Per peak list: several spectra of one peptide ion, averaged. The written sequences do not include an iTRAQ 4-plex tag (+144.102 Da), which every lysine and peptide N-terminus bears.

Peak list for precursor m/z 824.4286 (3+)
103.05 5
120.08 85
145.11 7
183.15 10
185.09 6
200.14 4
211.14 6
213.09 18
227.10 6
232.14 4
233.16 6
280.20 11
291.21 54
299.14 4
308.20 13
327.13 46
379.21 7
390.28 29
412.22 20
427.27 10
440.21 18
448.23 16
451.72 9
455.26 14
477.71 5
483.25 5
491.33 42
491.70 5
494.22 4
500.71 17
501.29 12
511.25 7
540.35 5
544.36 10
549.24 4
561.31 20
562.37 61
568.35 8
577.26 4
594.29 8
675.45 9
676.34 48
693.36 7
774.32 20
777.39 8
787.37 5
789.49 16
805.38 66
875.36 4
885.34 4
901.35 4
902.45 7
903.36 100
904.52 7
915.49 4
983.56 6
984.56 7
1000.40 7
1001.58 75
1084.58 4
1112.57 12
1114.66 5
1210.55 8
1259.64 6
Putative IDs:
* SFS(ph)LDEPPLFIPDNIATVK (confidence 99%)
Calculated monoisotopic mass: 2470.2640 Da
Matched intensity: 84%
Residues whose order the peaks leave open: S3-D5, P7-L9
Explained peaks: imm. F = 120.08 | tag ion = 145.11 | int(PL-CO) = 183.15 | int(PD-CO) = 185.09 | int(PL) = 211.14 | int(PD) = 213.09 | int(EP) = 227.10 | b1 = 232.14 | y1 = 291.21 | int(PPL) = 308.20 | int(PDN) = 327.13 | b2 = 379.21 | y2 = 390.28 | int(IPDN) = 440.21 | b3-H3PO4 = 448.23 | int(PPLF) = 455.26 | y3 = 491.33 | y8++ = 501.29 | int(PDNIA) = 511.25 | y4-H2O = 544.36 | b4-H3PO4 = 561.31 | y4 = 562.37 | int(PPLFI) = 568.35 | y5 = 675.45 | b5-H3PO4 = 676.34 | b5 = 774.32 | y6 = 789.49 | b6-H3PO4 = 805.38 | a6 = 875.36 | b6-H2O = 885.34 | b6 = 903.36 | y7 = 904.52 | y8-H2O = 983.56 | y8-H2O isotope = 984.56 | y8 = 1001.58 | b9-H3PO4 = 1112.57 | y9 = 1114.66 | b9 = 1210.55 | b10-H3PO4 = 1259.64

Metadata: Derived from Mus musculus. Fragmentation technique: HCD.